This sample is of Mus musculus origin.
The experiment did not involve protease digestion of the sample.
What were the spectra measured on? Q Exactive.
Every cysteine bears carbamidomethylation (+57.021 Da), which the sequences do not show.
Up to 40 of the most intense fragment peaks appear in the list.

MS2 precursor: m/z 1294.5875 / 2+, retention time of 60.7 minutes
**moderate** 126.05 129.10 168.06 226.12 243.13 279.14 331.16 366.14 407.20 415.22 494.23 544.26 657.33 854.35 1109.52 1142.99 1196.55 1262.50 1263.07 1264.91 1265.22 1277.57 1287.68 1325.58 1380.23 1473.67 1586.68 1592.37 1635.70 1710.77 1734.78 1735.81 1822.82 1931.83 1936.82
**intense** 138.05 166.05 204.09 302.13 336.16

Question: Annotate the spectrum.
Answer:
y1 +M[Oxidation] 166.05
y2 +L 279.14
y3 +G 336.16
y4 +A 407.20
y5 +S 494.23
y9 854.35
y11 +RV 1109.52
y12 +S 1196.55
y13 +E 1325.58
y15 +NF 1586.68
y18 +TDE 1931.83
b3 +SDV 302.13
b4 +L 415.22
b5 +E 544.26
b6 +L 657.33
int LE 243.13

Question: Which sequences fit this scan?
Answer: SDVLELTDENFESRVSDTGSAGLM[Oxidation] (prob. 0.99)

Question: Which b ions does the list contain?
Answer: b3, b4, b5 and b6.